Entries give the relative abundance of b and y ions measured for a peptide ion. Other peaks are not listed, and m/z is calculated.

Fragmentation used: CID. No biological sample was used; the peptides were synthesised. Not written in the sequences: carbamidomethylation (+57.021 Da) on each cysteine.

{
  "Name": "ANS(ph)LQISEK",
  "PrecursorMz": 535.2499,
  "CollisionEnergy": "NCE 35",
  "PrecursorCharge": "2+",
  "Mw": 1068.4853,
  "Mz": [186.087, 276.155, 302.669, 353.086, 359.211, 363.187, 442.710, 466.170, 476.271, 499.731, 594.228, 604.330, 707.312, 717.414, 794.344, 884.412, 923.387],
  "intensity": [17.0, 9.0, 1.0, 7.0, 1.0, 100.0, 2.0, 3.0, 68.0, 17.0, 18.0, 65.0, 11.0, 24.0, 2.0, 32.0, 3.0],
  "ion": ["b2", "y2", "y5^2+", "b3", "y6^2+", "y3", "y7^2+", "b4", "y4", "y8^2+", "b5", "y5", "b6", "y6", "b7", "y7", "b8"]
}

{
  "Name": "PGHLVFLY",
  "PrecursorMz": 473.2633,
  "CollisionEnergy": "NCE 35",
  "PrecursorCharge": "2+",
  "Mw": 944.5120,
  "Mz": [182.081, 292.140, 295.165, 326.184, 382.726, 405.224, 442.234, 504.293, 541.302, 651.361, 654.386, 764.445],
  "intensity": [44.0, 6.0, 32.0, 12.0, 70.0, 27.0, 47.0, 100.0, 8.0, 58.0, 2.0, 89.0],
  "ion": ["y1", "b3", "y2", "b6^2+", "b7^2+", "b4", "y3", "b5", "y4", "b6", "y5", "b7"]
}

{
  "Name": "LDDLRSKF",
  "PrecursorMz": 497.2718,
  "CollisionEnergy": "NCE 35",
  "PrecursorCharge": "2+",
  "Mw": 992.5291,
  "Mz": [166.086, 229.118, 294.181, 325.703, 344.145, 350.685, 381.213, 383.216, 414.732, 440.730, 457.229, 537.314, 613.330, 650.398, 700.362, 765.425, 828.457, 880.452],
  "intensity": [28.4, 26.9, 3.0, 20.9, 22.4, 3.0, 6.0, 82.1, 100.0, 44.8, 6.0, 11.9, 11.9, 22.4, 7.5, 34.3, 40.3, 11.9],
  "ion": ["y1", "b2", "y2", "y5^2+", "b3", "b6^2+", "y3", "y6^2+", "b7^2+", "y7^2+", "b4", "y4", "b5", "y5", "b6", "y6", "b7", "y7"]
}

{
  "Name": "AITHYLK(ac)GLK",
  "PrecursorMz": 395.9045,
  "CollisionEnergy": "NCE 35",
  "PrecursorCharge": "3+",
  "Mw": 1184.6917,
  "Mz": [185.128, 244.166, 317.218, 350.195, 382.239, 435.248, 450.769, 487.324, 501.293, 557.835, 600.408, 763.471],
  "intensity": [7.0, 1.0, 3.0, 2.0, 1.0, 1.0, 1.0, 4.0, 100.0, 5.0, 1.0, 1.0],
  "ion": ["b2", "y4^2+", "y3", "b6^2+", "y6^2+", "b7^2+", "y7^2+", "y4", "y8^2+", "y9^2+", "y5", "y6"]
}

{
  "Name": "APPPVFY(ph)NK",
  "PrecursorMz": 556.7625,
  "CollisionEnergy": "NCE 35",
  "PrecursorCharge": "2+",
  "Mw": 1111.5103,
  "Mz": [169.097, 266.150, 424.191, 462.271, 472.717, 504.185, 521.244, 609.340, 651.254, 847.375, 944.428],
  "intensity": [4.0, 3.0, 2.0, 1.0, 100.0, 2.0, 29.0, 1.0, 2.0, 12.0, 52.0],
  "ion": ["b2", "b3", "y6^2+", "b5", "y7^2+", "y3", "y8^2+", "b6", "y4", "y6", "y7"]
}

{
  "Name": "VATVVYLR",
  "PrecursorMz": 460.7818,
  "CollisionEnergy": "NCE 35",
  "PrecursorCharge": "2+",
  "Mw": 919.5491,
  "Mz": [171.113, 175.119, 272.160, 288.203, 371.229, 375.729, 470.297, 550.335, 649.403, 750.451],
  "intensity": [30.0, 20.0, 20.0, 10.0, 40.0, 40.0, 20.0, 100.0, 30.0, 90.0],
  "ion": ["b2", "y1", "b3", "y2", "b4", "y6^2+", "b5", "y4", "y5", "y6"]
}

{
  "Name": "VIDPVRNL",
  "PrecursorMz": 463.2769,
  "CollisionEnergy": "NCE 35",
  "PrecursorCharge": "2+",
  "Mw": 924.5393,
  "Mz": [213.160, 246.145, 299.687, 328.187, 357.201, 397.730, 402.246, 413.743, 598.367, 680.409, 713.394, 794.452, 826.478],
  "intensity": [31.0, 2.0, 3.0, 33.0, 15.0, 13.0, 2.0, 1.0, 46.0, 2.0, 100.0, 4.0, 1.0],
  "ion": ["b2", "y2", "y5^2+", "b3", "y6^2+", "b7^2+", "y3", "y7^2+", "y5", "b6", "y6", "b7", "y7"]
}

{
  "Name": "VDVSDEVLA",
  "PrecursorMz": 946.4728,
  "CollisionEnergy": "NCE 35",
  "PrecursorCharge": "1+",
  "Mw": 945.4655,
  "Mz": [431.250, 516.230, 546.277, 645.273, 732.377, 744.341, 857.425],
  "intensity": [4.0, 2.0, 2.0, 20.0, 2.0, 65.0, 100.0],
  "ion": ["y4", "b5", "y5", "b6", "y7", "b7", "b8"]
}

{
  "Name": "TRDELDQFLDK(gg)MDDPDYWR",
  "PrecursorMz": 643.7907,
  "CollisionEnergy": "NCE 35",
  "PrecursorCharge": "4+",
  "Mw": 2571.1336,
  "Mz": [251.616, 258.156, 262.634, 308.158, 361.198, 365.672, 368.674, 373.183, 426.188, 429.701, 447.196, 483.701, 485.538, 492.576, 502.226, 503.235, 523.233, 524.262, 536.256, 549.221, 559.777, 572.256, 574.598, 612.940, 615.310, 617.291, 639.289, 670.290, 683.634, 690.979, 727.804, 730.337, 733.993, 736.341, 738.360, 772.336, 784.346, 803.880, 824.369, 851.368, 857.880, 858.395, 861.394, 918.907, 921.909, 966.395, 967.433, 979.423, 1005.464, 1024.947, 1097.436, 1106.479, 1118.548],
  "intensity": [1.0, 2.0, 2.0, 2.0, 10.0, 13.0, 88.0, 4.0, 20.0, 24.0, 5.0, 5.0, 8.0, 6.0, 8.0, 55.0, 19.0, 31.0, 4.0, 21.0, 66.0, 34.0, 7.0, 12.0, 52.0, 36.0, 2.0, 31.0, 5.0, 4.0, 100.0, 22.0, 5.0, 38.0, 39.0, 10.0, 76.0, 27.0, 2.0, 17.0, 37.0, 97.0, 12.0, 74.0, 11.0, 6.0, 3.0, 8.0, 13.0, 4.0, 3.0, 1.0, 2.0],
  "ion": ["b4^2+", "b2", "y3^2+", "b5^2+", "y2", "b6^2+", "y5^2+", "b3", "y6^2+", "b7^2+", "y9^3+", "y7^2+", "y10^3+", "b11^3+", "b4", "b8^2+", "y11^3+", "y3", "b12^3+", "y8^2+", "b9^2+", "y12^3+", "b13^3+", "b14^3+", "b5", "b10^2+", "y4", "y9^2+", "b16^3+", "y15^3+", "y10^2+", "b6", "y16^3+", "y5", "b11^2+", "y17^3+", "y11^2+", "b12^2+", "y18^3+", "y6", "y12^2+", "b7", "b13^2+", "b14^2+", "y13^2+", "y7", "b15^2+", "y14^2+", "b8", "b16^2+", "y8", "b17^2+", "b9"]
}